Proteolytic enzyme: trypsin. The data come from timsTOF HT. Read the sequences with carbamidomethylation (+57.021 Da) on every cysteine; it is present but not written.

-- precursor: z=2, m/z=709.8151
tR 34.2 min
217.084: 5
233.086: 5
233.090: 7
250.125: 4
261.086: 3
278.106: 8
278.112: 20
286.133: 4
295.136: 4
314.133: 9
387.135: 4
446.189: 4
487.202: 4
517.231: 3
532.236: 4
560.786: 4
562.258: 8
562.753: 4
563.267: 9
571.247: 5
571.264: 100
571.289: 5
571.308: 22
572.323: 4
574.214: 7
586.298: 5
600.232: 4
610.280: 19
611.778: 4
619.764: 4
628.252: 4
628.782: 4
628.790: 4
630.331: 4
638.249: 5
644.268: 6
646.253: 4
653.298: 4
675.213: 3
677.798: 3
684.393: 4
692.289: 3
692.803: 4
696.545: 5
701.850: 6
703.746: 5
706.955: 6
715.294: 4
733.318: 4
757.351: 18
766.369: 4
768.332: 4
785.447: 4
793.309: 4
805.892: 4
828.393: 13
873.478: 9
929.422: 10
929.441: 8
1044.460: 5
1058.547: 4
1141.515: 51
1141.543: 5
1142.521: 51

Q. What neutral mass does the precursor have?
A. It comes to 1417.616 Da, via (m/z − 1.00728) × 2.

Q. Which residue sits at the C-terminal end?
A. The residue is lysine (K).

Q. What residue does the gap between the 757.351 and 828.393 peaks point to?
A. Spacing 71.042 -> alanine (A), residue mass 71.037.

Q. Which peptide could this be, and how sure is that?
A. YNPDTAFGNYEK (high)

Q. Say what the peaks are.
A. y5 (610.280); y6 (757.351); y7 (828.393); y8 (929.441); y9 (1044.460); y10 (1141.515); y10 2+ (571.264); b2 (278.112); y10-H2O 2+ (562.258); y10-NH3 2+ (562.753); y11-NH3 2+ (619.764); b2-NH3 (261.086); b5-NH3 (574.214); b6-H2O (644.268); int(PDT) (314.133); int(PDTAF) (532.236); y10 13C (1142.521)

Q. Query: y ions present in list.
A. y5, y6, y7, y8, y9 and y10.

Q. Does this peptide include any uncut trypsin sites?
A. Count: 0.

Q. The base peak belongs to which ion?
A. m/z 571.264 is assigned as y10 2+, that is, the last 10 residues (PDTAFGNYEK), charge 2+.

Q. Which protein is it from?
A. Ribose 1,5-bisphosphate isomerase (NEF87_003641, A0ABY6HXR0), residues 241 to 252.